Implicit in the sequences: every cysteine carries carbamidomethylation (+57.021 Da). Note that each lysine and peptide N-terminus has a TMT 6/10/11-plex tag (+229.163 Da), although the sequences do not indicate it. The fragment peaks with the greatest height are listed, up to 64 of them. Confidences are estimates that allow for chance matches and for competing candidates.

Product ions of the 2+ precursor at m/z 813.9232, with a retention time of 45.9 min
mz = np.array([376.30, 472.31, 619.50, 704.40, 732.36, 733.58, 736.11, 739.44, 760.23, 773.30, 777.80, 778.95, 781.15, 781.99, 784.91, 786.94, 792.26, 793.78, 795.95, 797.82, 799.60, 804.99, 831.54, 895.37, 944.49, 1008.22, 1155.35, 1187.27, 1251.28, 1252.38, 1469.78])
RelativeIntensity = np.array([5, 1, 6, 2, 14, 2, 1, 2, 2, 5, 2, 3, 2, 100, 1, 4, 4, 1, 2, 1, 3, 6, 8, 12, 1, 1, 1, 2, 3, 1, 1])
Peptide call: NQFIPCM[Oxidation]DK
Posterior probability: 99%
Alternatives: none found
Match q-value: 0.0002; Protein: Transformation/transcription domain-associated protein (TRRAP, Q9Y4A5); Stretches of unproven order: N1-F3, P5-D8
Annotated peaks: 376.30 (y1); 619.50 (b3); 732.36 (b4); 781.15 (y4-NH3); 804.99 (precursor-H2O++); 895.37 (y5)

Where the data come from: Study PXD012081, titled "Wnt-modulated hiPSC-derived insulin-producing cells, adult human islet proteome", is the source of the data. Sample: Homo sapiens. Sample details: run type: fraction series; material: hiPSC-derived pancreatic endocrine cells and adult pancreatic islets (mixed in TMT pool); extract: basic pH reversed-phase peptide fraction. Enzyme: trypsin. Instrument and fragmentation method: Orbitrap Fusion, CID. Fragment tolerance: 0.5 m/z.